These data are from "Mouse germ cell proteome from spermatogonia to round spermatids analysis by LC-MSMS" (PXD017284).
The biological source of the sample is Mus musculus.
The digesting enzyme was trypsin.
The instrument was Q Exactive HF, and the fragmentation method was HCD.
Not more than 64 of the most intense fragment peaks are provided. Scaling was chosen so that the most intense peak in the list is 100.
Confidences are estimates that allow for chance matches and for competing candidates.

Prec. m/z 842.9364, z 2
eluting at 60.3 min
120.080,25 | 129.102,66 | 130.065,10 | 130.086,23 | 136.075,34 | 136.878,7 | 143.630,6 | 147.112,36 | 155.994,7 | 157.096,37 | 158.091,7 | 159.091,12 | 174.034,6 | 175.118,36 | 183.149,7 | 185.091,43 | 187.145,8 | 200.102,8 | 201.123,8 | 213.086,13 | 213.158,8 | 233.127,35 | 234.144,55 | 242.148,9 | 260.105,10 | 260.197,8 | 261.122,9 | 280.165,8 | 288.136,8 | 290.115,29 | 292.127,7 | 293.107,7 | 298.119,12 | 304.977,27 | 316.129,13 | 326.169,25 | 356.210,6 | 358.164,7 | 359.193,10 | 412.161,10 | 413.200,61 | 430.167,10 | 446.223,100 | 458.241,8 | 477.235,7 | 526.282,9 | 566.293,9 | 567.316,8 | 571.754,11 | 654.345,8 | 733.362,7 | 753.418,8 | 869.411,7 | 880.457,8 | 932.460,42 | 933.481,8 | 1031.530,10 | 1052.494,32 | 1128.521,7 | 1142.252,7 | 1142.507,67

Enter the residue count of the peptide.
Residue count: 16.

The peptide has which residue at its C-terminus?
K, that is, lysine.

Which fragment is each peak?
{"147.11": "y_1", "234.14": "y_2", "446.22": "y_4", "733.36": "y_7", "932.46": "y_9", "1031.53": "y_10", "185.09": "b_2", "413.20": "b_4", "526.28": "b_5", "654.35": "b_6", "753.42": "b_7", "129.10": "y_1-H2O", "130.09": "y_1-NH3", "280.17": "b_3-H2O", "157.10": "a_2", "326.17": "internal PLD"}

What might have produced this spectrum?
SPLDLQVAQSSLPDSK
Confidence in the match: 99%
Other candidates: none